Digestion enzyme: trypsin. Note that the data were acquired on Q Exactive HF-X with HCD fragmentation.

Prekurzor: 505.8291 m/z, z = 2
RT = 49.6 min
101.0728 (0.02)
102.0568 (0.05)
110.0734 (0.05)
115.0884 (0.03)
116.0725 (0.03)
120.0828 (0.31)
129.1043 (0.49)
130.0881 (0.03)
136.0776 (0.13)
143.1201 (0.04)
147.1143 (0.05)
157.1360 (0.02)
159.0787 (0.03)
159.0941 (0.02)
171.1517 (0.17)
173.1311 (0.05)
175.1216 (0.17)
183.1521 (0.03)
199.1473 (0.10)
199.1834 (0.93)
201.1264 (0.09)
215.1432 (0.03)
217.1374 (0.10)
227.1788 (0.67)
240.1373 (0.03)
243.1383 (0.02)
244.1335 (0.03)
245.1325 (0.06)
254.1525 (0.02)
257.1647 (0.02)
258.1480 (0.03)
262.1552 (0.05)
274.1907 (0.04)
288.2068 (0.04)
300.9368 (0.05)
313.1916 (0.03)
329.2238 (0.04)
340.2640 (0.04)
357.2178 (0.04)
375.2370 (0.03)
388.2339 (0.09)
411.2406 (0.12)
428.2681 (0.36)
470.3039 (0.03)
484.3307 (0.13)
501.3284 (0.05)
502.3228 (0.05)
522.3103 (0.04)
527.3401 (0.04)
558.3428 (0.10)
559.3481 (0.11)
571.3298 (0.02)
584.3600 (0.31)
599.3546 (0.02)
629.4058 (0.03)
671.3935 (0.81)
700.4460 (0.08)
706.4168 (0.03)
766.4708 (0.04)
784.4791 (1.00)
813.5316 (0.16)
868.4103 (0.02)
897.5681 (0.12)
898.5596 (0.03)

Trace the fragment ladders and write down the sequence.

The precursor, m/z 505.8291 with charge state 2+, has neutral mass 1009.644 Da.

y ions: C-terminus first, starting mass water plus a proton (19.018):
y1 175.1216: +156.1038 = R
y2 274.1907: +99.0691 = V
y4 428.2681: +154.0774 = possibly G + P
y5 527.3401: +99.0720 = V
y6 584.3600: +57.0199 = G
y7 671.3935: +87.0335 = S
y8 784.4791: +113.0856 = L/I
y9 897.5681: +113.0890 = L/I
Gap from the last y ion to MH+: 113.08 = L/I

b ladder as read from the N-terminus, with a proton (1.007) as the base:
b2 227.1788: +226.1715 = a mass that would fit L/I + L/I
b3 340.2640: +113.0852 = L/I

Together the steps give LLLSGV<gap 154.0774>VR, with each open stretch written as its mass. L = Leu or Ile.

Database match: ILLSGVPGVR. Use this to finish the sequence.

The gap of 154.0774 is PG, calculated 154.074.
Total: 1009.628 Da calculated, 1009.644 Da from the precursor.

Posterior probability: 99%
Assigned peaks: 173.1311 internal LS-CO; 175.1216 y1; 199.1834 a2; 201.1264 internal LS; 227.1788 b2; 240.1373 internal LSG-H2O; 244.1335 internal SGV; 254.1525 internal GVP; 257.1647 y2-NH3; 258.1480 internal LSG; 274.1907 y2; 340.2640 b3; 357.2178 internal LSGV; 411.2406 y4-NH3; 428.2681 y4; 527.3401 y5; 584.3600 y6; 671.3935 y7; 766.4708 y8-H2O; 784.4791 y8; 897.5681 y9